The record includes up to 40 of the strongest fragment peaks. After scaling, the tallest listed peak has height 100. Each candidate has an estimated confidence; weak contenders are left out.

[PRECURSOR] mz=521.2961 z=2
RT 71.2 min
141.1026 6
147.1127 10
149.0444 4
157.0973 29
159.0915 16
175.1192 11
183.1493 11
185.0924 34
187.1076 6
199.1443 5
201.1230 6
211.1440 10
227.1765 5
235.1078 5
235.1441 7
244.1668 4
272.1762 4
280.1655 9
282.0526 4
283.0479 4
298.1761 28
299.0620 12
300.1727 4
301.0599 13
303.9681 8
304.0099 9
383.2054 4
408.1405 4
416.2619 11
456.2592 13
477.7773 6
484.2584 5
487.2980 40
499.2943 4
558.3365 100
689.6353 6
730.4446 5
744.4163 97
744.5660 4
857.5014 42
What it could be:
1) SPLWAAGLAR (0.99)
Calculated mass: 1040.5767 Da | Cleavages seen: 7 of 9 | Taxon: Bos taurus | Observed mass: 1040.578 Da | Order not fixed by the main ion series: G7-A9
Ions assigned: a2 = 157.10 | immonium W = 159.09 | y1 = 175.12 | internal-PL-CO = 183.15 | b2 = 185.09 | internal-PL = 211.14 | internal-LW-CO = 272.18 | b3-H2O = 280.17 | b3 = 298.18 | internal-LW = 300.17 | y4 = 416.26 | a4 = 456.26 | y9^2+ = 477.78 | b4 = 484.26 | y5 = 487.30 | y6 = 558.34 | y7 = 744.42 | y8 = 857.50

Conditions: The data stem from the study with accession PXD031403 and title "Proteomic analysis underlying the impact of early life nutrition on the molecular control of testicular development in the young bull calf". Derived from Bos taurus. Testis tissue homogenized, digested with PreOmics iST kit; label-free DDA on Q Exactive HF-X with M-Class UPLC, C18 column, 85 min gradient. The sample: material: testes parenchyma. Protein digestion was performed with trypsin. Fragmented by HCD.